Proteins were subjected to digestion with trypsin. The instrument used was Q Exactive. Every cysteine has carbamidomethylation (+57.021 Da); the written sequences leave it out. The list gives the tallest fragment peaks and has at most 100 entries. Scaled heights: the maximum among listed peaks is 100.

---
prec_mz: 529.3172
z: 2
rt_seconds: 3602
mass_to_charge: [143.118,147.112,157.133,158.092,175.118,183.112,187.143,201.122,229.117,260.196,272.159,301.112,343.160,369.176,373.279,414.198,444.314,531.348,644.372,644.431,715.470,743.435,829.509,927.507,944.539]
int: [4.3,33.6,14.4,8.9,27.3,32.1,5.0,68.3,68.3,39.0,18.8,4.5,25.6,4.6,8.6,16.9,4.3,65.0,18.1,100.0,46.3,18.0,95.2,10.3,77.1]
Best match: LDNALSAILK
Chance of being right: 0.99
Formula: C47H84N12O15 | Theoretical neutral mass: 1056.6179 Da | Cleavages seen: 9 of 9 | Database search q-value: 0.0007 | Measured neutral mass: 1056.620 Da
Fragment assignments: 147.112 [y1], 201.122 [a2], 229.117 [b2], 260.196 [y2], 272.159 [int(ALS)], 301.112 [int(DNA)], 343.160 [b3], 373.279 [y3], 414.198 [b4], 444.314 [y4], 531.348 [y5], 644.431 [y6], 715.470 [y7], 829.509 [y8], 927.507 [y9-NH3], 944.539 [y9]